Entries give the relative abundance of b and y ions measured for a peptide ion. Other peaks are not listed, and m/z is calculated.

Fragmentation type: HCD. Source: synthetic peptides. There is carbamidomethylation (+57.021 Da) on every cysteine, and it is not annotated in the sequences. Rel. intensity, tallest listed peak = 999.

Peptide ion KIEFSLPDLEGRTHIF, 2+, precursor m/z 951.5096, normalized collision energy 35
166.086	9	y1
242.186	68	b2
279.170	20	y2
371.229	107	b3
416.229	37	y3
517.277	24	y4
518.297	52	b4
592.807	57	y10²⁺
605.329	55	b5
649.349	21	y11²⁺
673.378	41	y5
718.413	116	b6
730.399	230	y6
766.399	10	y13²⁺
812.428	44	b14²⁺
830.920	19	y14²⁺
859.442	66	y7
868.970	38	b15²⁺
887.462	12	y15²⁺
930.493	23	b8
972.526	338	y8
1087.553	70	y9
1184.606	999	y10
1297.690	118	y11
1384.722	112	y12
1385.742	46	b12
1531.790	15	y13

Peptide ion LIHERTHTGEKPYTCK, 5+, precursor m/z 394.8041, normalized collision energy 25
147.113	141	y1
227.175	127	b2
307.143	280	y2
334.657	999	y5²⁺
361.843	228	y9³⁺
392.204	232	b10³⁺
398.705	141	y6²⁺
408.191	310	y3
444.246	137	b7²⁺
491.737	506	y8²⁺
493.245	262	y12³⁺
536.260	658	y13³⁺
542.261	195	y9²⁺
571.254	330	y4
581.946	548	y14³⁺
668.307	453	y5

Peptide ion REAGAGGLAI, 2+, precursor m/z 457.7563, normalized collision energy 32
132.102	404	y1
203.139	373	y2
243.127	9	b5²⁺
271.638	56	b6²⁺
286.151	20	b2
300.148	66	b7²⁺
316.223	7	y3
356.690	24	b8²⁺
357.188	11	b3
392.209	7	b9²⁺
414.210	12	b4
485.247	43	b5
542.268	53	b6
599.290	984	b7
712.374	999	b8
783.411	516	b9

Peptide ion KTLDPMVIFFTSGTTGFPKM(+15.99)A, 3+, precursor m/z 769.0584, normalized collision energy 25
237.090	153	y2
365.185	55	y3
393.215	48	b7²⁺
449.757	154	b8²⁺
458.261	119	b4
462.238	999	y4
506.742	34	y10²⁺
523.291	256	b9²⁺
557.266	72	y11²⁺
596.825	136	b10²⁺
609.307	107	y5
630.800	58	y12²⁺
647.349	223	b11²⁺
666.328	444	y6
686.354	142	b6
690.865	39	b12²⁺
704.334	54	y13²⁺
767.376	238	y7
769.900	314	b14²⁺
785.423	366	b7
848.934	71	b16²⁺
868.423	120	y8
898.507	433	b8
922.469	144	b17²⁺
925.445	226	y9
1012.477	260	y10
1045.575	274	b9
1113.525	190	y11
1192.643	93	b10
1293.691	58	b11

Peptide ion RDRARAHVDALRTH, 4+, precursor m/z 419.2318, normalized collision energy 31
156.077	497	y1
214.622	49	b3²⁺
257.124	86	y2
263.658	32	y4²⁺
272.135	181	b2
288.495	157	b7³⁺
299.177	257	y5²⁺
321.518	126	b8³⁺
328.191	19	b5²⁺
356.690	64	y6²⁺
359.860	999	b9³⁺
363.710	37	b6²⁺
383.539	142	b10³⁺
406.225	134	y7²⁺
413.226	160	y3
421.234	51	b11³⁺
432.239	240	b7²⁺
468.264	201	y12³⁺
473.268	119	b12³⁺
474.754	50	y8²⁺
481.773	59	b8²⁺
499.274	28	b4
506.606	26	y13³⁺
506.950	194	b13³⁺
510.273	51	y9²⁺
526.310	157	y4
539.287	584	b9²⁺
574.805	52	b10²⁺
597.347	392	y5
623.842	56	y11²⁺
712.374	351	y6
811.442	44	y7

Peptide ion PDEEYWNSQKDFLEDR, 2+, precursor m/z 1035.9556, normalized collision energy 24
175.119	301	y1
290.146	212	y2
419.188	62	y3
471.172	202	b4
532.273	70	y4
634.235	205	b5
679.341	427	y5
719.341	38	y11²⁺
794.368	250	y6
800.873	204	y12²⁺
820.315	164	b6
865.394	148	y13²⁺
922.463	150	y7
929.916	999	y14²⁺
934.358	67	b7
987.429	114	y15²⁺
1050.521	49	y8
1137.553	188	y9
1251.596	289	y10
1277.543	57	b10
1392.570	168	b11
1437.676	235	y11

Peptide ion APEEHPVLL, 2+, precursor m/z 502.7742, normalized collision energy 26
132.102	238	y1
169.097	137	b2
245.186	665	y2
298.140	26	b3
344.254	6	y3
380.685	630	b7²⁺
427.182	17	b4
437.227	704	b8²⁺
441.307	206	y4
467.256	999	y8²⁺
564.241	313	b5
578.366	24	y5
661.294	58	b6
707.409	41	y6
760.362	820	b7
836.451	293	y7
873.446	392	b8
933.504	131	y8